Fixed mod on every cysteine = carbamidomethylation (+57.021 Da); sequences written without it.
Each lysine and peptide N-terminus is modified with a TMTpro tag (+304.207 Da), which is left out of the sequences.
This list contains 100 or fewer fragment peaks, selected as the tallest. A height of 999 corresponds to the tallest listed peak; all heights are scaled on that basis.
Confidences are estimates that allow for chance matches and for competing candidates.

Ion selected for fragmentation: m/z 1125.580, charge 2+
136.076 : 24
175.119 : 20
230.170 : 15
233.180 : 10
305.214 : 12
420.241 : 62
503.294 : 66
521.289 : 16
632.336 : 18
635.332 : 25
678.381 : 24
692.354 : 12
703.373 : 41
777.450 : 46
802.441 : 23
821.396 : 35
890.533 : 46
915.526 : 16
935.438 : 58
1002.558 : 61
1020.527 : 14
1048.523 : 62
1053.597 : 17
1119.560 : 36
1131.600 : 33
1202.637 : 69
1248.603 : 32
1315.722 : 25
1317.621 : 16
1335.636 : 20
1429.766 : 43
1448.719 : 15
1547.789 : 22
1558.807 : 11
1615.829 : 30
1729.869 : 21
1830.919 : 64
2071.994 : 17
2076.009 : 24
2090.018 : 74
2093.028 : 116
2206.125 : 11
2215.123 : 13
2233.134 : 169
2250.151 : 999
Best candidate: DTNGENIAESLVAEGLASR 99%
Modified residues: only the fixed ones | Formula: C87[13C]7H157N25[15N]2O36 | Order taken from the database: G15-S18
Annotated peaks:
175.119,y1 +R
503.294,y5
632.336,y6 +E
703.373,y7 +A
802.441,y8 +V
915.526,y9 +L
1002.558,y10 +S
1131.600,y11 +E
1202.637,y12 +A
1315.722,y13 +I
1429.766,y14 +N
1558.807,y15 +E
1615.829,y16 +G
1729.869,y17 +N
1830.919,y18 +T
420.241,b1 +D
521.289,b2 +T
635.332,b3 +N
692.354,b4 +G
821.396,b5 +E
935.438,b6 +N
1048.523,b7 +I
1119.560,b8 +A
1248.603,b9 +E
1335.636,b10 +S
1448.719,b11 +L
1547.789,b12 +V
1317.621,b10-H2O
1020.527,a7
2250.151,precursor
305.214,intact tag

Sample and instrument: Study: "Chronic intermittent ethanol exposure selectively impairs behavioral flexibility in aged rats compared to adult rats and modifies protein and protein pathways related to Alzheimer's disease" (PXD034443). The sample was taken from Rattus norvegicus. The sample: material: hippocampus; time: aged (70 weeks old at start); tmt mix: ethanol gavage and water gavage rats; fraction: 14. The sample was digested using trypsin. Recorded on Q Exactive HF.